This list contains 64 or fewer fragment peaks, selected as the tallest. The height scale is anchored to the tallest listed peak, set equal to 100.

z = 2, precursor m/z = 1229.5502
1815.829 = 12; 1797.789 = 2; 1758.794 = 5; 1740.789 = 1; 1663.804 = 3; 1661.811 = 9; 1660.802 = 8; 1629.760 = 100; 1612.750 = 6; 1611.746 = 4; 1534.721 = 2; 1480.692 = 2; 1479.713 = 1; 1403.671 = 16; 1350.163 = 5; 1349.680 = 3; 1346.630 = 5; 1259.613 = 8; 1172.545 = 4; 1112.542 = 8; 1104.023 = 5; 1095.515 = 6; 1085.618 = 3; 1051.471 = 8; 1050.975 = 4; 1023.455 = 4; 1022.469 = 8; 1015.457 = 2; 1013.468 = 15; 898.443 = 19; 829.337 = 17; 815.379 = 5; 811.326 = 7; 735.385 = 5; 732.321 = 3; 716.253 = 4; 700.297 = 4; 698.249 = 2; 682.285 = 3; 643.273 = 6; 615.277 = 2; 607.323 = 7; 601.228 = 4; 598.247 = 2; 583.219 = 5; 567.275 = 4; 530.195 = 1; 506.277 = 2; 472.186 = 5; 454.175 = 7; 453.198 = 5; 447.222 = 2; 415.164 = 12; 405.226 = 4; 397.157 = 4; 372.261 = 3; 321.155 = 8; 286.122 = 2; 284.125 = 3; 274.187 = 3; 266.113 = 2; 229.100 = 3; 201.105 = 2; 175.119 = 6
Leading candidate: LDEGPMGEPEGSFVDYQTTMVR, 99%
PTMs: none | Elemental formula: C105H160N26O38S2 | Cleavages seen: 17 of 21 | From protein: Talin-1 (TLN1, Q9Y490) | Protein positions: 1838-1859
Ions assigned:
175.119  y1
201.105  internal PM-28
229.100  internal PM
266.113  internal EGP-18
274.187  y2
284.125  internal EGP
286.122  internal GPM
405.226  y3
415.164  internal EGPM
506.277  y4
607.323  y5
615.277  a6
643.273  b6
682.285  b7-18
700.297  b7
735.385  y6
811.326  b8-18
815.379  y14^2
829.337  b8
898.443  y7
1013.468  y8
1022.469  y18^2
1050.975  y19^2
1051.471  y19^2 M+1
1095.515  y9-17
1112.542  y9
1259.613  y10
1346.630  y11
1403.671  y12
1611.746  y14-18
1612.750  y14-17
1629.760  y14
1740.789  y15-18
1758.794  y15
1797.789  y16-18
1815.829  y16

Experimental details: Source species: Homo sapiens. The peptide ions were fragmented by HCD.